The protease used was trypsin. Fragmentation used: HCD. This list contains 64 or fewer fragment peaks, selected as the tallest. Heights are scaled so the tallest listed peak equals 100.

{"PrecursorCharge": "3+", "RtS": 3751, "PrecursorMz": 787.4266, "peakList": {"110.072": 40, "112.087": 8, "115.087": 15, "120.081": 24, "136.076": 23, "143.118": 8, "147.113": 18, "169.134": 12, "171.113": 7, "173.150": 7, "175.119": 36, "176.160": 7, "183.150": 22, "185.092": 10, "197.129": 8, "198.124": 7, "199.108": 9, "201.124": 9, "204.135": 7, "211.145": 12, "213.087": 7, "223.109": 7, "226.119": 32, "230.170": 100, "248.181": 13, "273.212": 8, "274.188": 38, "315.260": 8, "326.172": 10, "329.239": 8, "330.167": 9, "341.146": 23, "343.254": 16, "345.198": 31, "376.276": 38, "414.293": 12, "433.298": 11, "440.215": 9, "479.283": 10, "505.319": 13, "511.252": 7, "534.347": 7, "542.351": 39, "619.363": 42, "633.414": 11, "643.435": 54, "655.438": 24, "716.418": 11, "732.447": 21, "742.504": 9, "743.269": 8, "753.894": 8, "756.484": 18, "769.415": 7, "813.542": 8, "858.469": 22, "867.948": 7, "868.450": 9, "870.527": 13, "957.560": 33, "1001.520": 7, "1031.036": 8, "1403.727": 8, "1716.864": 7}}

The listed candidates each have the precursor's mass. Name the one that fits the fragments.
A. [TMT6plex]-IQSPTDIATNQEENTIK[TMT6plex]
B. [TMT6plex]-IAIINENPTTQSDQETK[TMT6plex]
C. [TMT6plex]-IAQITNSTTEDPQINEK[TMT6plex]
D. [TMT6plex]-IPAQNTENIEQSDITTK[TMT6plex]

Selected: C, [TMT6plex]-IAQITNSTTEDPQINEK[TMT6plex]. Ion matches (b and y): 2 for A, 3 for B, 13 for C and 3 for D.

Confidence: very high
Marked peaks: 230.170 = whole tag; 315.260 = a1; 341.146 = int DPQ; 343.254 = b1; 376.276 = y1; 414.293 = b2; 479.283 = y6++; 505.319 = y2; 542.351 = b3; 619.363 = y3; 655.438 = b4; 732.447 = y4; 756.484 = b5; 870.527 = b6; 957.560 = b7; 1403.727 = b11